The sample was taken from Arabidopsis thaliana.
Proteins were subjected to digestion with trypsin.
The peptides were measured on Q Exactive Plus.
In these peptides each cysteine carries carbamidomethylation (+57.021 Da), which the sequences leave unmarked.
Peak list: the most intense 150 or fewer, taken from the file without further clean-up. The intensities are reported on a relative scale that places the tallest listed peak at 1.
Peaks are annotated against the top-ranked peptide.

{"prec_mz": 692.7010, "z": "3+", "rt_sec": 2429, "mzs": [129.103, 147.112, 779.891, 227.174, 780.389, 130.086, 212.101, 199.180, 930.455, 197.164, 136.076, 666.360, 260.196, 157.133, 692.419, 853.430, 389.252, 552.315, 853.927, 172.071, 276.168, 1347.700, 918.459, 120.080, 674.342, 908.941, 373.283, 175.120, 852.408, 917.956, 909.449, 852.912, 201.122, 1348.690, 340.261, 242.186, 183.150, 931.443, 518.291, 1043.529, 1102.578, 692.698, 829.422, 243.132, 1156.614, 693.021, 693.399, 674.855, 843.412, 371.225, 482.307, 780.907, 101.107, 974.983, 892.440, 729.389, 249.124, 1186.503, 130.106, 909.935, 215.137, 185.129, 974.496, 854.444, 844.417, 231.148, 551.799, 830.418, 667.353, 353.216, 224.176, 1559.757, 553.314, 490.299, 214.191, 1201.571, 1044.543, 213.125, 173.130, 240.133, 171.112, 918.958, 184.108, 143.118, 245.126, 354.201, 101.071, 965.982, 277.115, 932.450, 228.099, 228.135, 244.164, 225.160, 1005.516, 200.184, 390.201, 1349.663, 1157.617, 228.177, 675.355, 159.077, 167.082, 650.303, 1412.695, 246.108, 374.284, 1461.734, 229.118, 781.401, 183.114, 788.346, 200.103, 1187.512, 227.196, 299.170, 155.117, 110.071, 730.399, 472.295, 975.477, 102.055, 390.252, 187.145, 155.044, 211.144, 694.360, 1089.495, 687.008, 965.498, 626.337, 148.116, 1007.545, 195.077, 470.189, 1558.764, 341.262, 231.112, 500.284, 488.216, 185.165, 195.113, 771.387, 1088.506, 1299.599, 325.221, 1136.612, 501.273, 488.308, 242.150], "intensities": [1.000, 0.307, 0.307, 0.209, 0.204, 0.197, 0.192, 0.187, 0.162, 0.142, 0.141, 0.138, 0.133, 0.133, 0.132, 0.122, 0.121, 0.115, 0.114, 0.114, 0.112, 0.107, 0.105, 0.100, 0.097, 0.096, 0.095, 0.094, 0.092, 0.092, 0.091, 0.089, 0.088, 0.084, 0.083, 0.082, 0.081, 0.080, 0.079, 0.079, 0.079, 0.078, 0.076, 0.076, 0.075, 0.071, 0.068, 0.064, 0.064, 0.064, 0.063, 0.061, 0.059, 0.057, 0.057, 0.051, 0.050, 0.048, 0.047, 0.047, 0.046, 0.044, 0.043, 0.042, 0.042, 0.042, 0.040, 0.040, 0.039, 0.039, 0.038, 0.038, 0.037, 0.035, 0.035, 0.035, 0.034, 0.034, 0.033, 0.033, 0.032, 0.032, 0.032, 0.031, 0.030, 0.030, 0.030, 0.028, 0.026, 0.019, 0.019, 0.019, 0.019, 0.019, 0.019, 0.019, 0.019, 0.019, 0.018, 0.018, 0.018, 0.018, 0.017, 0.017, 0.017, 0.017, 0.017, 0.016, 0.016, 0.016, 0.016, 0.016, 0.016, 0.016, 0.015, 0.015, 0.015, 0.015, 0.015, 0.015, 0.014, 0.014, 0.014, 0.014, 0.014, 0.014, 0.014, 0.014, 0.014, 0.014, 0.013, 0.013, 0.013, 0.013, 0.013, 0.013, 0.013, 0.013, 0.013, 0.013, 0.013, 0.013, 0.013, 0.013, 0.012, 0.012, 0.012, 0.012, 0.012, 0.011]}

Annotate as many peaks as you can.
[(147.112, "y1 +K"), (260.196, "y2 +L"), (373.283, "y3 +I"), (187.145, "y3++"), (488.308, "y4 +D"), (1007.545, "y8"), (1136.612, "y9 +E"), (1347.700, "y11 +PN"), (674.342, "y11++"), (1461.734, "y12 +N"), (1558.764, "y13 +P"), (779.891, "y13++"), (853.430, "y14++ +F"), (917.956, "y15++ +E"), (974.496, "y16++ +I"), (242.186, "b2 +KI"), (371.225, "b3 +E"), (518.291, "b4 +F"), (729.389, "b6 +PN"), (852.408, "b14++"), (908.941, "b15++ +I"), (965.498, "b16++ +L"), (129.103, "y1-H2O"), (130.086, "y1-NH3"), (771.387, "y13-NH3++"), (965.982, "y16-NH3++"), (224.176, "b2-H2O"), (225.160, "b2-NH3"), (353.216, "b3-H2O"), (354.201, "b3-NH3"), (500.284, "b4-H2O"), (501.273, "b4-NH3"), (299.170, "b5-H2O++"), (843.412, "b14-H2O++"), (101.107, "a1"), (214.191, "a2"), (490.299, "a4"), (687.008, "precursor-NH3+++"), (692.698, "precursor+++"), (390.201, "internal IEF"), (470.189, "internal PNEE"), (488.216, "internal EFPN"), (102.055, "imm. E"), (120.080, "imm. F"), (130.106, "y1-H2O M+1"), (148.116, "y1 M+1"), (374.284, "y3 M+1"), (730.399, "b6 M+1"), (780.389, "y13++ M+1"), (852.912, "b14++ M+1"), (853.927, "y14++ M+1"), (909.449, "b15++ M+1"), (918.459, "y15++ M+1"), (918.958, "y15++ M+2")]

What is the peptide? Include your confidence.
KIEFPNPNEESRFDILK, 99%
Probably co-isolated: LILISSNCPPLR, 2+, precursor 691.90. Ions: y1 175.120, b2 227.174, b3 340.261, y4 482.307, y9 1043.529, y10 1156.614